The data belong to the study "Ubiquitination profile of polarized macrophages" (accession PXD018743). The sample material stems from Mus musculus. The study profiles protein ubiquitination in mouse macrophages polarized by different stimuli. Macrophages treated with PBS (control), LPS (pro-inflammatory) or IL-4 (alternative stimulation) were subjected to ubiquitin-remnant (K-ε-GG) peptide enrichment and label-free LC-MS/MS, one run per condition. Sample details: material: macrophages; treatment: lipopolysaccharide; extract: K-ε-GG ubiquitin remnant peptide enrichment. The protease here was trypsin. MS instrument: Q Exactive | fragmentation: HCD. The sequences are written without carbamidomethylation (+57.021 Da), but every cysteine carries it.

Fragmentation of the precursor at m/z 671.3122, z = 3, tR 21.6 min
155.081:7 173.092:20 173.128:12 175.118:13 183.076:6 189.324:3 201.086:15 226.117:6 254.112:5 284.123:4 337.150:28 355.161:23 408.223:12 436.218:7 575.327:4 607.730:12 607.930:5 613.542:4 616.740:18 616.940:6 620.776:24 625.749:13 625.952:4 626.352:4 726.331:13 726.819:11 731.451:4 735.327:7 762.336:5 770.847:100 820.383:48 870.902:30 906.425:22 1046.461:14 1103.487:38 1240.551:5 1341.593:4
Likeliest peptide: EAATVAQTHGPCQEK[GG]DR
P(correct): 0.99
Modified residues: a diglycine remnant of ubiquitin on K15
Molecular formula: C80H130N28O31S
Calculated monoisotopic mass: 2010.9178 Da
Error: -1.5 ppm
Matched intensity: 72%
From protein: Interleukin-1 receptor-associated kinase 4 (Irak4, Q8R4K2)
Taxon: Mus musculus
Residues the ladder does not order: E1-A2, P11-D16
Peaks accounted for: 155.081: internal GP | 173.092: a2 | 175.118: y1 | 183.076: b2-18 | 201.086: b2 | 254.112: b3-18 | 355.161: b4-18 | 620.776: y9^2 | 726.819: y11-17^2 | 735.327: y11^2 | 762.336: y12-17^2 | 770.847: y12^2 | 820.383: y13^2 | 870.902: y14^2 | 906.425: y15^2 | 1046.461: y7 | 1103.487: y8 | 1240.551: y9 | 1341.593: y10